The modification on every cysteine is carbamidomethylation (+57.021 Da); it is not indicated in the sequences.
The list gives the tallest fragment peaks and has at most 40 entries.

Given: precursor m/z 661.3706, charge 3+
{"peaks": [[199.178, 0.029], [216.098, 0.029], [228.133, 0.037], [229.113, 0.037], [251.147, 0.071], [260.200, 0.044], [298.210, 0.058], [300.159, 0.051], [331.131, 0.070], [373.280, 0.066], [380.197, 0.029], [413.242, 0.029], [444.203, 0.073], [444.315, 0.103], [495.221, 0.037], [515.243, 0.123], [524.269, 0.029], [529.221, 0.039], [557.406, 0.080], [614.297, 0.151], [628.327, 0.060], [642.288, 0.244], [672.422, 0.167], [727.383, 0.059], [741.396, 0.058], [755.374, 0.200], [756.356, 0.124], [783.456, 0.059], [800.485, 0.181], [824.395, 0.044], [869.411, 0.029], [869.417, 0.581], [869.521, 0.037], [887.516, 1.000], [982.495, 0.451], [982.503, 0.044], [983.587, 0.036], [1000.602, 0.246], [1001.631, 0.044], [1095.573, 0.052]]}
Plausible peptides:
#1 IHEDFINLISQDIALLK - high
Chemical formula: C91H148N22O27 | Precursor mass error: +0.8 ppm | Backbone bonds with an ion: 14 of 16 | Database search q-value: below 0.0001 | Observed mass: 1981.090 Da | Residues whose order the peaks leave open: I1-H2, L16-K17
Fragment assignments: y2 260.200 | y3 373.280 | y4 444.315 | y5 557.406 | y6 672.422 | y7 800.485 | y8 887.516 | y9 1000.602 | b2 251.147 | b3 380.197 | b4 495.221 | b5 642.288 | b6 755.374 | b7 869.417 | b8 982.503 | b9 1095.573 | y7-NH3 783.456 | y8-H2O 869.521 | y9-NH3 983.587 | a5 614.297 | int SQ 216.098 | int IN 228.133 | int IAL 298.210 | int DIAL 413.242

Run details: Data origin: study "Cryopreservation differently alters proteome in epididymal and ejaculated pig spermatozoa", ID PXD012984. Sample organism: Sus scrofa domesticus. The study compares the proteome of fresh and frozen-thawed boar spermatozoa taken from the cauda epididymis and from the ejaculate of the same boars, which differ in how well they survive freezing. Four sperm sources (fresh and frozen-thawed, epididymal and ejaculated) were quantified by SWATH with three technical replicates each. Recorded for this sample: material: spermatozoa. Peptides were generated by digestion with trypsin. Tandem mass spectra were obtained on TripleTOF 5600.